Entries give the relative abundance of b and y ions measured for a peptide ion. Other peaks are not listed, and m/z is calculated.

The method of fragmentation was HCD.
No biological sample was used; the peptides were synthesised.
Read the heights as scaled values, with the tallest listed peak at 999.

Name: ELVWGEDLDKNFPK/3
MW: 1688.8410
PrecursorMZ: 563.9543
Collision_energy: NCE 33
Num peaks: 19
147.113 50 y1
243.134 320 b2
244.166 380 y2
317.190 10 y5++
342.202 30 b3
374.703 20 y6++
391.234 60 y3
431.245 60 y7++
488.759 140 y8++
505.277 70 y4
553.280 90 y9++
581.791 999 y10++
633.372 140 y5
674.830 909 y11++
724.364 170 y12++
748.399 150 y6
861.483 80 y7
976.510 110 y8
1162.574 200 y10

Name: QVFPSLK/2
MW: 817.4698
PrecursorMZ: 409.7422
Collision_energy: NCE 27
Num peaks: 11
147.113 230 y1
222.644 90 y4++
228.134 60 b2
260.197 130 y2
296.179 180 y5++
347.229 170 y3
375.203 10 b3
444.282 999 y4
591.350 569 y5
672.372 20 b6
690.419 50 y6

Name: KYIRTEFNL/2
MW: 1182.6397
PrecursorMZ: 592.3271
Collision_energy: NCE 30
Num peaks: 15
132.102 192 y1
246.145 295 y2
292.166 115 b2
393.213 77 y3
396.224 115 b6++
405.250 64 b3
469.758 295 b7++
526.780 846 b8++
662.398 51 b5
779.405 231 y6
791.441 333 b6
892.489 704 y7
938.509 461 b7
1052.552 269 b8
1055.552 999 y8

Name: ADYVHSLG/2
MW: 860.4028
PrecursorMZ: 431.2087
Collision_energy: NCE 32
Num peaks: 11
187.071 629 b2
189.123 70 y2
293.635 30 b5++
338.177 160 y6++
350.135 70 b3
413.214 999 y4
512.283 280 y5
586.262 60 b5
673.294 100 b6
675.346 340 y6
790.373 190 y7

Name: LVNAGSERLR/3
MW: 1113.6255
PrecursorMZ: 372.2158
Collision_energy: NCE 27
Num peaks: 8
175.119 30 y1
213.160 50 b2
222.656 10 y3++
359.204 40 y6++
394.722 90 y7++
451.744 999 y8++
501.278 370 y9++
717.400 20 y6

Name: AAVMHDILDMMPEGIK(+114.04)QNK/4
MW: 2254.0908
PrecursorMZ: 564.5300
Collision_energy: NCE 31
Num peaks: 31
143.081 150 b2
147.113 40 y1
242.150 40 b3
261.156 50 y2
313.142 30 b6++
316.180 10 y4++
372.722 10 y5++
389.214 40 y3
401.233 20 y6++
483.739 50 b9++
514.280 999 y8++
579.800 140 y9++
625.276 120 b6
628.310 10 y15+++
631.352 150 y4
645.321 20 y10++
702.834 40 y11++
705.013 10 y17+++
728.692 10 y18+++
738.360 210 b7
744.436 40 y5
759.376 20 y12++
801.458 220 y6
851.444 20 b8
930.500 100 y7
941.961 20 y15++
966.471 150 b9
1027.553 559 y8
1097.512 60 b10
1158.594 30 y9
1228.552 20 b11

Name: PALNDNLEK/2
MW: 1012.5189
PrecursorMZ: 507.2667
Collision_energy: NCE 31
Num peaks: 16
147.113 410 y1
169.097 999 b2
276.155 160 y2
282.181 160 b3
389.239 90 y3
396.224 80 b4
423.222 20 y7++
503.282 220 y4
511.251 120 b5
618.309 140 y5
625.294 110 b6
732.352 420 y6
738.378 60 b7
845.436 759 y7
867.421 30 b8
916.473 689 y8

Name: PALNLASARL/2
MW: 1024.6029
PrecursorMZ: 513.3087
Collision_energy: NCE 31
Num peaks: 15
132.102 100 y1
169.097 999 b2
282.181 300 b3
288.203 30 y2
359.240 50 y3
396.224 320 b4
446.272 290 y4
447.761 90 b9++
509.308 110 b5
517.309 919 y5
580.345 40 b6
630.393 509 y6
744.436 969 y7
857.520 919 y8
928.557 569 y9

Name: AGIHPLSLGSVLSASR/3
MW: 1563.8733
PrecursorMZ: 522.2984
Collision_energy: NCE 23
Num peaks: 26
175.119 20 y1
262.151 60 y2
267.156 150 y5++
316.690 50 y6++
333.188 200 y3
360.206 20 y7++
379.209 30 b4
395.235 20 b8++
420.220 899 y4
423.745 50 b9++
445.259 20 y9++
467.261 110 b10++
516.795 170 b11++
533.304 999 y5
573.338 80 b12++
589.346 20 b6
593.843 10 y12++
616.854 60 b13++
632.373 90 y6
676.378 60 b7
719.405 40 y7
776.426 70 y8
789.462 80 b8
846.483 100 b9
933.515 300 b10
1032.584 240 b11

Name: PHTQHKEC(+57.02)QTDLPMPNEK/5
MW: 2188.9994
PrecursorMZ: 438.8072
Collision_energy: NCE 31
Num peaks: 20
147.113 120 y1
235.119 300 b2
244.129 160 y4++
276.155 120 y2
301.146 10 b5++
336.167 20 b3
358.176 30 y6++
390.198 180 y3
416.524 10 b10+++
454.867 440 b11+++
464.225 40 b4
487.251 999 y4
492.561 40 b12+++
509.730 40 b8++
573.759 70 b9++
618.292 50 y5
624.283 80 b10++
681.796 919 b11++
715.344 30 y6
738.338 100 b12++

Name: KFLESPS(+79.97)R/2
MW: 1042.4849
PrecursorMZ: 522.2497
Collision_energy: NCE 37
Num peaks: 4
175.119 999 y1
276.171 437 b2
389.255 187 b3
518.297 125 b4

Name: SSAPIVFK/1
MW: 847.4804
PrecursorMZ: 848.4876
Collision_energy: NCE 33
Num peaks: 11
147.113 370 y1
246.108 140 b3
294.181 749 y2
343.161 769 b4
393.250 739 y3
456.245 649 b5
506.334 60 y4
555.314 290 b6
603.386 999 y5
674.424 200 y6
702.382 80 b7

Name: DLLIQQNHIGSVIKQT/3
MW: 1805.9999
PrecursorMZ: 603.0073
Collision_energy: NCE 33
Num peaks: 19
120.066 33 y1
229.118 999 b2
248.124 233 y2
342.202 466 b3
376.219 283 y3
455.286 33 b4
489.303 83 y4
548.809 17 y10++
612.838 50 y11++
659.859 83 b12++
675.404 33 y6
676.868 150 y12++
716.401 33 b13++
732.425 100 y7
733.410 266 y13++
789.952 117 y14++
845.509 50 y8
982.568 33 y9
1096.611 33 y10

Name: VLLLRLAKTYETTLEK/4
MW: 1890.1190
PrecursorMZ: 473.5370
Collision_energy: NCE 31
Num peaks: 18
147.113 200 y1
213.160 140 b2
276.155 70 y2
389.239 50 y3
442.224 30 y7++
490.287 60 y4
492.748 20 y8++
522.635 100 y13+++
556.795 10 y9++
560.329 999 y14+++
591.335 140 y5
598.024 859 y15+++
720.377 180 y6
726.906 20 y12++
783.448 90 y13++
839.991 30 y14++
883.441 120 y7
984.488 60 y8